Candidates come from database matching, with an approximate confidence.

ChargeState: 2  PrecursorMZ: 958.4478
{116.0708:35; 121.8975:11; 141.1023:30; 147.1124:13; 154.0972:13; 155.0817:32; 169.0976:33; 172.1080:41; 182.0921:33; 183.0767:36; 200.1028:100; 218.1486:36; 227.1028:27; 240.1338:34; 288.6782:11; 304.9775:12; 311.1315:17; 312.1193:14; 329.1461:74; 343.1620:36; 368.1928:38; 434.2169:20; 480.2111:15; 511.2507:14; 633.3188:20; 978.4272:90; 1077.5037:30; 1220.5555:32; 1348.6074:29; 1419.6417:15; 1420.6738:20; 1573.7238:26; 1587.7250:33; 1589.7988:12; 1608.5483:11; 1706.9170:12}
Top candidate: QAEPAAQE[+14.0157]VSEEAQSEAK [0.90]
Modified residues: methylation on E8
Calculated mass: 1914.8807 Da
Share of listed intensity explained: 81%
Cleavages seen: 11 of 17
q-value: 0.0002
Organism: Bacillus subtilis
Measured neutral mass: 1914.881 Da
Annotation:
{116.0708:35 none; 121.8975:11 none; 141.1023:30 internal PA-CO; 147.1124:13 y1; 154.0972:13 none; 155.0817:32 none; 169.0976:33 internal PA; 172.1080:41 a2; 182.0921:33 b2-H2O; 183.0767:36 b2-NH3; 200.1028:100 b2; 218.1486:36 y2; 227.1028:27 internal EP; 240.1338:34 internal PAA; 288.6782:11 none; 304.9775:12 none; 311.1315:17 b3-H2O; 312.1193:14 b3-NH3; 329.1461:74 b3; 343.1620:36 internal AQE[+14.0157]; 368.1928:38 internal PAAQ; 434.2169:20 y4; 480.2111:15 b5-NH3; 511.2507:14 internal PAAQE[+14.0157]; 633.3188:20 y6; 978.4272:90 y9; 1077.5037:30 y10; 1220.5555:32 y11; 1348.6074:29 y12; 1419.6417:15 y13; 1420.6738:20 none; 1573.7238:26 none; 1587.7250:33 y15; 1589.7988:12 none; 1608.5483:11 none; 1706.9170:12 none}

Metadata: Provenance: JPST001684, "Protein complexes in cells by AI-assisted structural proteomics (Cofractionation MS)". Sampled organism(s): Bacillus subtilis subsp. subtilis str. 168. The sample: strain: 168. The protein sample was treated with trypsin for digestion. Instrument = Q Exactive.